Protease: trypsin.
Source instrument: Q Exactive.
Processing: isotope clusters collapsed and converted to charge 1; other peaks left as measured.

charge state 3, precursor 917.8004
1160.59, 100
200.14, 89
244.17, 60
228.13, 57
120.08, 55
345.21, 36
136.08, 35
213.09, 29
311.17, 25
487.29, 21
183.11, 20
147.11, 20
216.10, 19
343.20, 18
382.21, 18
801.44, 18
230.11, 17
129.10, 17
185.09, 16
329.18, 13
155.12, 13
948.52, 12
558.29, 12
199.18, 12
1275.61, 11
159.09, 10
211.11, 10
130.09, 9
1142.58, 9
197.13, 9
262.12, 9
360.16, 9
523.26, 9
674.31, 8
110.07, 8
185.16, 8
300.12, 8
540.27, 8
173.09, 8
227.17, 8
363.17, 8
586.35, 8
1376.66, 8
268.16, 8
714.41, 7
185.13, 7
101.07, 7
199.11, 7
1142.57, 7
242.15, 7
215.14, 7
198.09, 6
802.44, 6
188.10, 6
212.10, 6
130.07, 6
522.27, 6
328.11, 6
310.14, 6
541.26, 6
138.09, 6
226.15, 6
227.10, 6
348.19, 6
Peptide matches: {"NLTASALTQLFNTTDPDFSQVAATPK": "confident, 99%"}
Monoisotopic mass: 2750.3763 Da; Precursor error: +1.1 ppm; Explained intensity: 82%; Measured neutral mass: 2750.379 Da; Order taken from the database: N1-L2, A4-A6, L7-T13, P16-D17
Matched peaks: imm(Q) (101.07), imm(F) (120.08), y1-H2O (129.10), y1-NH3 (130.09), y1 (147.11), int(TA) (173.09), int(DP-CO) (185.09), int(AL) (185.13), int(NT-CO) (188.10), int(LT-H2O) (197.13), int(NT-H2O) (198.09), int(TP) (199.11), a2 (200.14), b2-NH3 (211.11), int(TQ-H2O) (212.10), int(DP) (213.09), int(LT) (215.14), int(NT) (216.10), y2-H2O (226.15), b2 (228.13), int(TQ) (230.11), int(QL) (242.15), y2 (244.17), int(FN) (262.12), b3-H2O (311.17), int(DPD) (328.11), b3 (329.18), int(LTQ) (343.20), y3 (345.21), int(PDF) (360.16), int(FNT) (363.17), b4-H2O (382.21), y5 (487.29), b6-H2O (540.27), b6-NH3 (541.26), b6 (558.29), y6 (586.35), int(PDFSQV) (674.31), y7 (714.41), y8 (801.44), y9 (948.52), y11-H2O (1142.58), y11 (1160.59), y12 (1275.61), y13 (1376.66)